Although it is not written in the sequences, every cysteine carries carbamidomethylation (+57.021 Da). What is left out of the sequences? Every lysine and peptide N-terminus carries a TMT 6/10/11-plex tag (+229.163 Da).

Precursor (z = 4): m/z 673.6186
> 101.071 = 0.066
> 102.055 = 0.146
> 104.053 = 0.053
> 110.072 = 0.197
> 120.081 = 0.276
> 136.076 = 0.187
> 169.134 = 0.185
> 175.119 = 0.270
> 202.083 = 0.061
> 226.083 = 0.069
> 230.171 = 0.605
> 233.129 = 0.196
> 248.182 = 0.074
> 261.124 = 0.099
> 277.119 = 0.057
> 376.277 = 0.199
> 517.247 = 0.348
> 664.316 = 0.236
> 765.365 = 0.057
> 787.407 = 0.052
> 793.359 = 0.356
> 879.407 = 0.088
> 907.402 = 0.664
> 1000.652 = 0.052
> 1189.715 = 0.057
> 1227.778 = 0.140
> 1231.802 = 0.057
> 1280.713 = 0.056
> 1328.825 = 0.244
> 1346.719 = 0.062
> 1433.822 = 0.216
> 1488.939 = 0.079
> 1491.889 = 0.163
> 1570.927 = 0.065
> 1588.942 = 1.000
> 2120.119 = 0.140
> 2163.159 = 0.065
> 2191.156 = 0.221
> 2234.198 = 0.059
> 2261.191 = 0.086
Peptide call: DGDFENPVPYTGAVKVGAIQR
Match probability: 99%
Mods: only the fixed ones | Formula: C115[13C]8H193N29[15N]2O36 | Mass error: +0.7 ppm | Matched intensity: 73% | Bonds covered: 10 of 20 | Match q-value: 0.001 | Stretches of unproven order: D1-D3, P7-V8, G12-V14, K15-Q20
Peaks accounted for:
> 101.071 = 0.066 "Q immonium"
> 102.055 = 0.146 "E immonium"
> 104.053 = 0.053 "?"
> 110.072 = 0.197 "?"
> 120.081 = 0.276 "F immonium"
> 136.076 = 0.187 "Y immonium"
> 169.134 = 0.185 "?"
> 175.119 = 0.270 "y1"
> 202.083 = 0.061 "?"
> 226.083 = 0.069 "?"
> 230.171 = 0.605 "cleaved tag"
> 233.129 = 0.196 "internal PY-CO"
> 248.182 = 0.074 "?"
> 261.124 = 0.099 "internal PY"
> 277.119 = 0.057 "internal FE"
> 376.277 = 0.199 "?"
> 517.247 = 0.348 "b3"
> 664.316 = 0.236 "b4"
> 765.365 = 0.057 "a5"
> 787.407 = 0.052 "?"
> 793.359 = 0.356 "b5"
> 879.407 = 0.088 "a6"
> 907.402 = 0.664 "b6"
> 1000.652 = 0.052 "y7"
> 1189.715 = 0.057 "?"
> 1227.778 = 0.140 "y10"
> 1231.802 = 0.057 "?"
> 1280.713 = 0.056 "?"
> 1328.825 = 0.244 "y11"
> 1346.719 = 0.062 "?"
> 1433.822 = 0.216 "?"
> 1488.939 = 0.079 "?"
> 1491.889 = 0.163 "y12"
> 1570.927 = 0.065 "y13-H2O"
> 1588.942 = 1.000 "y13"
> 2120.119 = 0.140 "?"
> 2163.159 = 0.065 "?"
> 2191.156 = 0.221 "?"
> 2234.198 = 0.059 "?"
> 2261.191 = 0.086 "?"

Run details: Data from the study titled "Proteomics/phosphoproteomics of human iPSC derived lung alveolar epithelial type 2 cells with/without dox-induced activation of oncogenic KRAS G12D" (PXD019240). Material from Homo sapiens was analysed. Conditions of this sample: strain: iPSC line with NKX2-1 GFP and SFTPC tdTomato reporters; material: iPSC-derived alveolar epithelial type 2 cells; genotype: doxycycline-inducible KRAS G12D in AAVS1; extract: whole proteome; tmt mix: doxycycline vs vehicle. The digest was prepared with trypsin. Acquired on Q Exactive HF-X. Multiply charged fragments may be listed at their singly charged m/z, since the data were charge-deconvoluted.